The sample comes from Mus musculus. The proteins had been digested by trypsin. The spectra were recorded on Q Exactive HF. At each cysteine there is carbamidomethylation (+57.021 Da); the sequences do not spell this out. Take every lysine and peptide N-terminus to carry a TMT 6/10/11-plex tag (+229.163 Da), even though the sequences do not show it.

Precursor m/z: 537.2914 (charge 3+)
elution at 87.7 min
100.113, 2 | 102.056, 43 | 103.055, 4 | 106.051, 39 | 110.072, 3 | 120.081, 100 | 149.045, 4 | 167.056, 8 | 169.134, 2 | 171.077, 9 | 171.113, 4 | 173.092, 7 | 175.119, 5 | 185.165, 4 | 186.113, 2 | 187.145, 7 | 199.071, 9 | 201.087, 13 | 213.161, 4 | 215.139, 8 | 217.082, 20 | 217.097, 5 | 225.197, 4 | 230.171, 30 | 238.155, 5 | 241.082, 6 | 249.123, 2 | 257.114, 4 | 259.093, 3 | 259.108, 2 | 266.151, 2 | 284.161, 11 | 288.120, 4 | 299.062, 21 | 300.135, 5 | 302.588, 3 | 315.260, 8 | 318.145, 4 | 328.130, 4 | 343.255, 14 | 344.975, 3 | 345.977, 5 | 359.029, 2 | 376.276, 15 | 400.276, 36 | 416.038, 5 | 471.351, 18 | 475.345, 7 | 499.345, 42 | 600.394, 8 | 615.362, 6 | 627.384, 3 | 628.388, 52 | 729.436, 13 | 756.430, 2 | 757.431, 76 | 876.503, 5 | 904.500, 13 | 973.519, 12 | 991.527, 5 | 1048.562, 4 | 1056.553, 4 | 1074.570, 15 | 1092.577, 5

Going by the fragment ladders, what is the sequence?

The 3+ precursor ion, m/z 537.2914, has neutral mass 1608.852 Da.

b series, reading in from the N-terminus, initial value a proton (1.007):
b1 343.255: +342.248 = L/I with the terminal +229.16
b2 400.276: +57.021 = G
b3 499.345: +99.069 = V
b4 628.388: +129.043 = E
b5 757.431: +129.043 = E
b6 904.500: +147.069 = F
b7 991.527: +87.027 = S
b8 1092.577: +101.050 = T
What is left from the last b ion to MH+ less water: 499.27 = an open gap

Partial sequence: LGVEEFST[499.27]. I and L are not distinguished.

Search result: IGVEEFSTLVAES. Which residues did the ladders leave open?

LVAES weighs 499.264, for the gap of 499.27.
Peptide mass: 1608.845 Da (calculated).

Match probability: 99%
Interpreted peaks:
- y1, 106.051
- b1, 343.255
- b2, 400.276
- b3, 499.345
- b4, 628.388
- b5, 757.431
- b6, 904.500
- b7, 991.527
- b8, 1092.577
- y2-H2O, 217.082
- y3-H2O, 288.120
- b7-H2O, 973.519
- b8-H2O, 1074.570
- a1, 315.260
- a3, 471.351
- a4, 600.394
- a5, 729.436
- a6, 876.503
- int(VA), 171.113
- int(AE-CO), 173.092
- int(LV-CO), 185.165
- int(TL-CO), 187.145
- int(AE), 201.087
- int(LV), 213.161
- int(TL), 215.139
- int(EE-H2O), 241.082
- int(EE), 259.093
- E immonium, 102.056
- F immonium, 120.081
- whole tag, 230.171